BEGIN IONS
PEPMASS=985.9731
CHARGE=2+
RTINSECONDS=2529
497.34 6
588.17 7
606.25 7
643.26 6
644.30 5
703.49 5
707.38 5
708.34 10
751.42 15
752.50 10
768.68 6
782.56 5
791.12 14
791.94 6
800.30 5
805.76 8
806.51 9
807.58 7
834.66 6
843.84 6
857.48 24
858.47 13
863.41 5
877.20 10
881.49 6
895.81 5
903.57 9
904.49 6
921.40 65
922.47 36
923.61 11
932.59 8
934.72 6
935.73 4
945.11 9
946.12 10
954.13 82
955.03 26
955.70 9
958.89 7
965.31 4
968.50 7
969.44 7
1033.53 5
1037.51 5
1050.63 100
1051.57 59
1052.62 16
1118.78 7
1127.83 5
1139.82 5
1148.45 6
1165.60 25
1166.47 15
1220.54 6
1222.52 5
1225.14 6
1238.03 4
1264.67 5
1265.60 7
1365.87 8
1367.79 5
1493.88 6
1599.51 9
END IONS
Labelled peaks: 751.42 -> y6; 1050.63 -> y9; 1165.60 -> y10; 1264.67 -> y11; 1365.87 -> y12; 1493.88 -> y13; 877.20 -> y16²⁺; 606.25 -> b6; 707.38 -> b7; 806.51 -> b8; 921.40 -> b9; 1220.54 -> b12; 1033.53 -> y9-NH3; 588.17 -> b6-H2O; 903.57 -> b9-H2O or y17-H2O²⁺; 922.47 -> b9 M+1; 1051.57 -> y9 M+1; 1166.47 -> y10 M+1
Peptide: M[+15.9949]ASGDKTVDPSDNTYILK - fairly high
Mods: oxidation on M1; Chemical formula: C83H135N21O32S; Calculated monoisotopic mass: 1969.9303 Da; Explained intensity: 47%; Backbone bonds with an ion: 7 of 17; Neutral mass: 1969.932 Da; Order not fixed by the main ion series: M1-A2, S3-D5, P10-D12, N13-K18

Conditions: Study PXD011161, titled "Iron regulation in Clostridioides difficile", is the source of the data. Sample organism: Clostridioides difficile 050-P50-2011. Conditions of this sample: material: cells (cytoplasmic proteome); genotype: wild type; treatment: low iron; dose: 0.2 µM iron; time: exponential growth phase; medium: Clostridium difficile minimal medium (CDMM). enzyme=trypsin. The instrument in this experiment was LTQ Orbitrap Elite; ions were fragmented by CID. MS2 resolution: low (0.5 m/z tolerance).